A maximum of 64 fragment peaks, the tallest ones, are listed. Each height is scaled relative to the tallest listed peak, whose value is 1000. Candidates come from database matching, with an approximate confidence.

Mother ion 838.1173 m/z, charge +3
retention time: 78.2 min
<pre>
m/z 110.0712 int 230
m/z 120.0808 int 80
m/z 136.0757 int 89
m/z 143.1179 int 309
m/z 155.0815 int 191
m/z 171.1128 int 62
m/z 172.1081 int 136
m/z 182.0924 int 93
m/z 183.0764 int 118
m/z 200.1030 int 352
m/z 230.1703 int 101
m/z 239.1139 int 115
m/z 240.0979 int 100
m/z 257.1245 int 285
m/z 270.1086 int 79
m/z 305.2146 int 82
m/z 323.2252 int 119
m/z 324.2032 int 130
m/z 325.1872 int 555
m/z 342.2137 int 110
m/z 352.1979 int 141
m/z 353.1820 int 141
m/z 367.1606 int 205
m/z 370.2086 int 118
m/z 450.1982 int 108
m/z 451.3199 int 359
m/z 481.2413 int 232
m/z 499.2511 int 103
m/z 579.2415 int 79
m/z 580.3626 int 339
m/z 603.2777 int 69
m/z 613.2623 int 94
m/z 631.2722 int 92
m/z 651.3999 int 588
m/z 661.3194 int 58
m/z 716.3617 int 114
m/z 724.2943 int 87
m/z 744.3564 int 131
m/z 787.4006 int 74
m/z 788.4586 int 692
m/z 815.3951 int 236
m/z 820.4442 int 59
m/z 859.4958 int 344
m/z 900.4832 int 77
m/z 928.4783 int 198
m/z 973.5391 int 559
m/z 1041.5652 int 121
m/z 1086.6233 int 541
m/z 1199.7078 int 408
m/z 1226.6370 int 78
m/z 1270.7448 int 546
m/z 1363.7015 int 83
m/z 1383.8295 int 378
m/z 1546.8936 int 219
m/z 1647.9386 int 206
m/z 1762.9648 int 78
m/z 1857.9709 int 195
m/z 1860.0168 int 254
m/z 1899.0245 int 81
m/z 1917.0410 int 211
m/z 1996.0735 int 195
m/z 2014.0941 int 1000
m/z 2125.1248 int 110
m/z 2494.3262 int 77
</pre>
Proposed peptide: QAGIEPGPDTYLALLNAHAEK[+304.2071]
How sure: very strong
Elemental formula: C106[13C]7H179N27[15N]2O35 | Mass error: +0.3 ppm | Explained intensity: 79% | Bonds covered: 19 of 20 | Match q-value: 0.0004 | Taxon: Rattus norvegicus | Residues whose order the peaks leave open: Q1-A2
Peak annotations:
Imm-H	110.0712
Imm-Y	136.0757
int GI-CO	143.1179
int PG	155.0815
int GI	171.1128
a2	172.1081
b2-H2O	182.0924
b2-NH3	183.0764
b2	200.1030
b3-H2O	239.1139
b3-NH3	240.0979
b3	257.1245
int GPD	270.1086
tag ion	305.2146
a4	342.2137
b4-H2O	352.1979
b4-NH3	353.1820
int PGPD	367.1606
b4	370.2086
y1	451.3199
b5-H2O	481.2413
b5	499.2511
y2	580.3626
int PGPDTY	631.2722
y3	651.3999
int PDTYLA	661.3194
y4	788.4586
y5	859.4958
y6	973.5391
y7	1086.6233
y8	1199.7078
y9	1270.7448
y10	1383.8295
y11	1546.8936
y12	1647.9386
y13	1762.9648
y14	1860.0168
y15-H2O	1899.0245
y15	1917.0410
y16-H2O	1996.0735
y16	2014.0941
y17-H2O	2125.1248

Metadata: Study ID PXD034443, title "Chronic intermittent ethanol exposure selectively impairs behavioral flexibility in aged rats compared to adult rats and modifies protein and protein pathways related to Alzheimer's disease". Sample from Rattus norvegicus. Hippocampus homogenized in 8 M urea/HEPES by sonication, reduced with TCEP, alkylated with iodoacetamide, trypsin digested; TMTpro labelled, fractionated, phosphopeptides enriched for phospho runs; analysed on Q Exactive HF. Recorded for this sample: material: hippocampus; time: young adult (8 weeks old at start); tmt mix: ethanol gavage and water gavage rats; fraction: 22. The proteins were cleaved with trypsin. Note that the instrument was Q Exactive HF.